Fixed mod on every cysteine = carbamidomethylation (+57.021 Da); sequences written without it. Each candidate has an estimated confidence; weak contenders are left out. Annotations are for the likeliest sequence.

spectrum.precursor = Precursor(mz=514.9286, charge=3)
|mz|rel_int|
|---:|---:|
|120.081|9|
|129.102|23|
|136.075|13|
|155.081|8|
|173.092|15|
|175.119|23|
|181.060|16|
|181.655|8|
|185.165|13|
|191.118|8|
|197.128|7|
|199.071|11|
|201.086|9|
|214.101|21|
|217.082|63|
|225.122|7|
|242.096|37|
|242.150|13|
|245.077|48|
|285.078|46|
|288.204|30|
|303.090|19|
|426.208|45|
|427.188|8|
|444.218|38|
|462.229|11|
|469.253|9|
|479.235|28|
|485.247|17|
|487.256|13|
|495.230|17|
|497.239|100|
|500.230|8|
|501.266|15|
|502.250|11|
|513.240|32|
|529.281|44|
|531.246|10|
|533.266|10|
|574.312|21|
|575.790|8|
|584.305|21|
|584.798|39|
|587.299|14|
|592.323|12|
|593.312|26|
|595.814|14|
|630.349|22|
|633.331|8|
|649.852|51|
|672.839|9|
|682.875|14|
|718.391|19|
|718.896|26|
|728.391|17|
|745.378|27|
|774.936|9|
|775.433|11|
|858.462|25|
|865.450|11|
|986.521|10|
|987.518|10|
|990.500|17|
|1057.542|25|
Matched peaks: 175.119 y(1) +R, 502.250 y(3) +W(kyn)H, 630.349 y(4) +K, 745.378 y(5) +D, 858.462 y(6) +I, 986.521 y(7) +Q, 1057.542 y(8) +A, 529.281 y(8)^2+, 593.312 y(9)^2+ +Q, 649.852 y(10)^2+ +L, 245.077 b(2) +DE, 485.247 y(7)-NH3^2+, 584.305 y(9)-H2O^2+, 584.798 y(9)-NH3^2+, 217.082 a(2), 987.518 y(7) iso1
Candidate: DELQAQIDKW(kyn)HR
Assignment confidence: 90%
PTMs: oxidation to kynurenine on W10 | Chemical formula: C66H103N21O22 | Calculated monoisotopic mass: 1541.7587 Da | Mass error: +3.4 ppm | Intensity explained: 35% | Backbone bonds with an ion: 9 of 11 | From protein: Malate synthase G (glcB, P9WK17) | Location: 58-69 | Taxon: Mycobacterium tuberculosis | Observed mass: 1541.764 Da

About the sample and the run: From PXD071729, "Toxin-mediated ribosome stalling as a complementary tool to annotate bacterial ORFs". This one is from Mycobacterium tuberculosis H37Rv. Digestion: trypsin. Spectra from Orbitrap Eclipse.